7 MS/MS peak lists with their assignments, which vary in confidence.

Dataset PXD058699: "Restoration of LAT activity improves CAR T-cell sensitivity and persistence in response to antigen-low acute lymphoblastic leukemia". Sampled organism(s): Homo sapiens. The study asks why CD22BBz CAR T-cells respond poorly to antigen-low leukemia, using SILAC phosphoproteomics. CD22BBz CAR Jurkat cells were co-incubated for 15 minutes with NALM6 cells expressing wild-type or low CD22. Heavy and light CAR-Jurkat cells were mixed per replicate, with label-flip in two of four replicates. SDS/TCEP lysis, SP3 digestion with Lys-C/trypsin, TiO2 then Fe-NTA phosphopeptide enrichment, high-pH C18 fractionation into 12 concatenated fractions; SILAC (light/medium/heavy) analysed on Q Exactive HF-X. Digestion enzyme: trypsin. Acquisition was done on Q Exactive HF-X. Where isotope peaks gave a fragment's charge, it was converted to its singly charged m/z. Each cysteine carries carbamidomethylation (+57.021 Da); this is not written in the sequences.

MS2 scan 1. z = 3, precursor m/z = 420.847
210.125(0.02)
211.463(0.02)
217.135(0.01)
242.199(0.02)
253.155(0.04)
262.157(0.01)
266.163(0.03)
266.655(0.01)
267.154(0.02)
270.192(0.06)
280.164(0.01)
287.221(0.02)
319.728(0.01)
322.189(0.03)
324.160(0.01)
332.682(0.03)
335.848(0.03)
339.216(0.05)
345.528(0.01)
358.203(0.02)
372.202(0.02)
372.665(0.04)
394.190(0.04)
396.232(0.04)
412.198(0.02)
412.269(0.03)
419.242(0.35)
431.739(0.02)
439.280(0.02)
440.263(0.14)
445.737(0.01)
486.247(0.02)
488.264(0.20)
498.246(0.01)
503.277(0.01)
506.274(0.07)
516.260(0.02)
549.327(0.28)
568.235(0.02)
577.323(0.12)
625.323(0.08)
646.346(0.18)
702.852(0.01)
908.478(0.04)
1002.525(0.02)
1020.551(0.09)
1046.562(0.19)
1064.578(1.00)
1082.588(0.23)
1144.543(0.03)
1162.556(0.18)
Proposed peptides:
* RLS(+79.97)THS(+79.97)PFR (0.85)
* RLST(+79.97)HS(+79.97)PFR (0.15)
Molecular formula: C48H79N17O19P2
Cleavages seen: 3 of 8
Peak annotations for the leading candidate:
| m/z | ion |
|---|---|
| 210.125 | y3++ |
| 242.199 | a2 |
| 270.192 | b2 |
| 322.189 | y2 |
| 339.216 | b3-H3PO4 |
| 372.665 | b6-H3PO4++ |
| 419.242 | y3 |
| 440.263 | b4-H3PO4 |
| 488.264 | y4-H3PO4 |
| 568.235 | y4-H2O |
| 577.323 | b5-H3PO4 |
| 625.323 | y5-H3PO4 |

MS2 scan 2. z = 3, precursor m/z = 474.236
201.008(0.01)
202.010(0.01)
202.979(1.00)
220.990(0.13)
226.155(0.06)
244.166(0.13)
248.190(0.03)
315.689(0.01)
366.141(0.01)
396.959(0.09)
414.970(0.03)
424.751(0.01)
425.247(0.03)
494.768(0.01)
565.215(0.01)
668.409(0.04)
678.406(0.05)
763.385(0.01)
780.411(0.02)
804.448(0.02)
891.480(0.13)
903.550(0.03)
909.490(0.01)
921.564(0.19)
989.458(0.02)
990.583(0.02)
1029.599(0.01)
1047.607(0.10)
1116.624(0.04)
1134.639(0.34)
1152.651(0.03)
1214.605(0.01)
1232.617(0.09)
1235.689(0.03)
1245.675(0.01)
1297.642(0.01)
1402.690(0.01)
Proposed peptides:
* STSGS(+79.97)PRPAGAKPK (0.85)
* STS(+79.97)GSPRPAGAKPK (0.10)
Molecular formula: C56H98N19O22P
Cleavages seen: 4 of 13
Peak annotations for the leading candidate:
| m/z | ion |
|---|---|
| 226.155 | y2-H2O |
| 244.166 | y2 |
| 425.247 | internal PAGAK |
| 668.409 | y7 |
| 921.564 | y9 |
| 990.583 | y10-H3PO4 |
| 1047.607 | y11-H3PO4 |
| 1134.639 | y12-H3PO4 |
| 1214.605 | y12-H2O |
| 1232.617 | y12 |
| 1235.689 | y13-H3PO4 |

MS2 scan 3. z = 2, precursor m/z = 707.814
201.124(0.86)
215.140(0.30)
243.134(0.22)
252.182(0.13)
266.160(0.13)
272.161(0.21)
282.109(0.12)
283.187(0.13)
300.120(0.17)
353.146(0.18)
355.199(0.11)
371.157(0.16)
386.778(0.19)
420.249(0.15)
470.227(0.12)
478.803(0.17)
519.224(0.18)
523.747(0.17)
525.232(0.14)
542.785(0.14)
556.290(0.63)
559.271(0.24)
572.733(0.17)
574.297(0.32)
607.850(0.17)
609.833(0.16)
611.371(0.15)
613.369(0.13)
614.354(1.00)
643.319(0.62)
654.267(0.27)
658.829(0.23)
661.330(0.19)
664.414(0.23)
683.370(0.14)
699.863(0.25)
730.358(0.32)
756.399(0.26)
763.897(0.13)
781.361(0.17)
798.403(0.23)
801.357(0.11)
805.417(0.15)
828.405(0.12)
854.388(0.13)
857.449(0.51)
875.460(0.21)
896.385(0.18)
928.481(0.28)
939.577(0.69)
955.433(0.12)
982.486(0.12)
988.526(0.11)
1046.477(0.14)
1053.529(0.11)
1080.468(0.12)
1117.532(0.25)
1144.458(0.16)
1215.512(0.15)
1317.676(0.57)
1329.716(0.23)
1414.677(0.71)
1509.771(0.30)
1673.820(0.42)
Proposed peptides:
* ETSAATLS(+79.97)PGASSR (0.35)
* ETSAATLSPGASS(+79.97)R (0.20)
* ETSAATLSPGAS(+79.97)SR (0.20)
* ETSAAT(+79.97)LSPGASSR (0.10)
Peak annotations for the leading candidate:
| m/z | ion |
|---|---|
| 300.120 | b3-H2O |
| 371.157 | b4-H2O |
| 556.290 | y6-H2O |
| 574.297 | y6 |
| 643.319 | y7-H3PO4 |
| 658.829 | p-H3PO4++ |
| 756.399 | y8-H3PO4 |
| 854.388 | y8 |
| 857.449 | y9-H3PO4 |
| 928.481 | y10-H3PO4 |
| 955.433 | y9 |
| 1080.468 | y11-NH3 |

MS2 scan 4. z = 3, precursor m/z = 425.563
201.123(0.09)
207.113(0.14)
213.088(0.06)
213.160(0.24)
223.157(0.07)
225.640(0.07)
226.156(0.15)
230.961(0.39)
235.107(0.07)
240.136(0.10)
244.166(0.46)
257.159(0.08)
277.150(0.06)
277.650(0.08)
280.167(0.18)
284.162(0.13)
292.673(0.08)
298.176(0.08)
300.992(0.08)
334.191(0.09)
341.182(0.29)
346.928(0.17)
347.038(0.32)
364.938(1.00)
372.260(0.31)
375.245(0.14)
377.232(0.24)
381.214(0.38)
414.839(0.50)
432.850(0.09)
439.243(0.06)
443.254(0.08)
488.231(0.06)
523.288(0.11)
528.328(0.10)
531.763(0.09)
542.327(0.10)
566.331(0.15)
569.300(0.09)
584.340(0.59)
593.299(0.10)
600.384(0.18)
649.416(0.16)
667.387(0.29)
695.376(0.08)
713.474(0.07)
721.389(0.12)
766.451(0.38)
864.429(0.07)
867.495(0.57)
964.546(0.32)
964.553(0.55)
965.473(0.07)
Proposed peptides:
* VIPTVT(+79.97)PDKPK (0.99)
Molecular formula: C55H96N13O19P
Cleavages seen: 6 of 10
Peak annotations:
| m/z | ion |
|---|---|
| 213.160 | b2 |
| 226.156 | y2-H2O |
| 244.166 | y2 |
| 280.167 | internal PTV-H2O |
| 284.162 | y5-NH3++ |
| 292.673 | y5++ |
| 298.176 | internal PTV |
| 334.191 | y6-H3PO4++ |
| 341.182 | internal PDK |
| 372.260 | y3 |
| 531.763 | y9++ |
| 566.331 | y5-H2O |
| 584.340 | y5 |
| 766.451 | y7-H3PO4 |
| 864.429 | y7 |
| 867.495 | y8-H3PO4 |
| 964.546 | y9-H3PO4 |
| 965.473 | y8 |

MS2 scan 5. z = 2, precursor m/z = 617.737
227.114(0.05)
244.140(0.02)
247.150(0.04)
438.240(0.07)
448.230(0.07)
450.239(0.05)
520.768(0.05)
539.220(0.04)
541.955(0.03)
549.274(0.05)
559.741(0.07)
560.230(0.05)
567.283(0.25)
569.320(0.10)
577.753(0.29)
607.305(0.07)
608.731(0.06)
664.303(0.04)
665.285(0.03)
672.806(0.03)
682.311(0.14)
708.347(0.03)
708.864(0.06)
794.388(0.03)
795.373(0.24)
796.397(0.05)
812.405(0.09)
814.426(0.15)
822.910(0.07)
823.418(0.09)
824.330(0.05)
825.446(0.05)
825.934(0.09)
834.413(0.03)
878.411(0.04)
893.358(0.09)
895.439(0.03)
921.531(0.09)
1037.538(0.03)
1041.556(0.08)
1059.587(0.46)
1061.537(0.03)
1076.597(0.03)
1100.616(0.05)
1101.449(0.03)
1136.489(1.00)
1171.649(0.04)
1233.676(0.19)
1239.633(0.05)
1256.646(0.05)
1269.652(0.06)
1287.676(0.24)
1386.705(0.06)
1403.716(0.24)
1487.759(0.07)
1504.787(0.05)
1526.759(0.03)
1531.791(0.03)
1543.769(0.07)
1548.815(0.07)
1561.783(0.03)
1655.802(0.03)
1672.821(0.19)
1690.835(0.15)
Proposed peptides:
* SRS(+79.97)CSESWR (0.90)
Molecular formula: C45H72N17O20PS
Cleavages seen: 4 of 8
Peak annotations:
| m/z | ion |
|---|---|
| 227.114 | b2-NH3 |
| 244.140 | b2 |
| 448.230 | y3 |
| 560.230 | b5-H3PO4 |
| 608.731 | p-H2O++ |
| 664.303 | y5 |
| 824.330 | y6 |
| 893.358 | y7-H3PO4 |

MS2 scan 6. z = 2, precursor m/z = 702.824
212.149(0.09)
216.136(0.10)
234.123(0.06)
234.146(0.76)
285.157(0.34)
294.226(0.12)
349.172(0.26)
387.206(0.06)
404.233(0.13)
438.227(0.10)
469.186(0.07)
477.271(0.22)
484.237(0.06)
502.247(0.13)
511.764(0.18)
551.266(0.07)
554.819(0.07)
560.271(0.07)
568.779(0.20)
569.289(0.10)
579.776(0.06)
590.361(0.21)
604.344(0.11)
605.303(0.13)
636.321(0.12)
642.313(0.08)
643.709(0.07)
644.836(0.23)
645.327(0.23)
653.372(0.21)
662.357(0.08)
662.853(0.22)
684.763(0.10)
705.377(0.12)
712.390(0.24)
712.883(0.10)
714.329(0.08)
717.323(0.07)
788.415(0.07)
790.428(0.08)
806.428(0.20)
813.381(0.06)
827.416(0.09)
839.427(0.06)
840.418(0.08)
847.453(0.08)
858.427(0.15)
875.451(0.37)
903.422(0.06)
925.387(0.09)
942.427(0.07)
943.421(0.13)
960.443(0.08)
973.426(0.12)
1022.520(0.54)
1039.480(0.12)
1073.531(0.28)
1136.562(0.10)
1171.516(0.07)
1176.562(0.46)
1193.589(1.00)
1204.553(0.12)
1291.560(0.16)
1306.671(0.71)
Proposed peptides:
* IGNFS(+79.97)TDIKDSK (0.95)
Molecular formula: C57H94N15O24P
Cleavages seen: 9 of 11
Peak annotations:
| m/z | ion |
|---|---|
| 216.136 | y2-H2O |
| 234.146 | y2 |
| 285.157 | b3 |
| 349.172 | y3 |
| 438.227 | y8-H3PO4++ |
| 477.271 | y4 |
| 511.764 | y9-H3PO4++ |
| 568.779 | y10-H3PO4++ |
| 590.361 | y5 |
| 705.377 | y6 |
| 717.323 | b7-H3PO4 |
| 788.415 | y7-H2O |
| 806.428 | y7 |
| 875.451 | y8-H3PO4 |
| 973.426 | y8 |
| 1022.520 | y9-H3PO4 |
| 1073.531 | b10-H3PO4 |
| 1136.562 | y10-H3PO4 |
| 1171.516 | b10 |
| 1193.589 | y11-H3PO4 |
| 1291.560 | y11 |

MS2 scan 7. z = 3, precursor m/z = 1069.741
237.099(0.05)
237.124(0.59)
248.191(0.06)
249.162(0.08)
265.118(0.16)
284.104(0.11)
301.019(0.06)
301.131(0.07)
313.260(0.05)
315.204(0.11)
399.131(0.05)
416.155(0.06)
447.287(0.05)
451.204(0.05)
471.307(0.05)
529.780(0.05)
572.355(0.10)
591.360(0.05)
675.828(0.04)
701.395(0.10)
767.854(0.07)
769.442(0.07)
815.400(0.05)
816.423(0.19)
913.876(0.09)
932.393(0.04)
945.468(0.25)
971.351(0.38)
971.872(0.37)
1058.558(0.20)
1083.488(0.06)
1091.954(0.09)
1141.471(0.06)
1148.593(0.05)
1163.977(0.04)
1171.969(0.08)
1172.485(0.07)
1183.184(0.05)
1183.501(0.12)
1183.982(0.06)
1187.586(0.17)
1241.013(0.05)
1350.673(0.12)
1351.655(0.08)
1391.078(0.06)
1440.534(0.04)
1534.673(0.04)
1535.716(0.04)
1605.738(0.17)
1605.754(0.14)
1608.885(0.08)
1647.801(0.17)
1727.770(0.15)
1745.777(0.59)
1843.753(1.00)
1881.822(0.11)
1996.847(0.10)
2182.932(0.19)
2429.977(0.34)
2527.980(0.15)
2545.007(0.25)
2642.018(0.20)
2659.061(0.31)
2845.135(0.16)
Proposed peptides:
* TYWNDSCGEDM(+15.99)EAS(+79.97)DYELEDETRPAK (0.99)
Molecular formula: C129H188N33O57PS2
Cleavages seen: 12 of 25
Peak annotations:
| m/z | ion |
|---|---|
| 237.124 | a2 |
| 265.118 | b2 |
| 301.131 | internal WN |
| 315.204 | y3 |
| 416.155 | internal WND |
| 451.204 | b3 |
| 471.307 | y4 |
| 529.780 | y9++ |
| 572.355 | y5 |
| 675.828 | y11++ |
| 701.395 | y6 |
| 767.854 | y13-H3PO4++ |
| 816.423 | y7 |
| 945.468 | y8 |
| 1058.558 | y9 |
| 1091.954 | y19-H3PO4++ |
| 1171.969 | y20-H3PO4++ |
| 1187.586 | y10 |
| 1350.673 | y11 |
| 1534.673 | y13-H3PO4 |
| 1605.738 | y14-H3PO4 |
| 1881.822 | y16-H3PO4 |
| 1996.847 | y17-H3PO4 |
| 2182.932 | y19-H3PO4 |
| 2429.977 | y21-H3PO4 |
| 2527.980 | y21 |
| 2545.007 | y22-H3PO4 |
| 2659.061 | y23-H3PO4 |
| 2845.135 | y24-H3PO4 |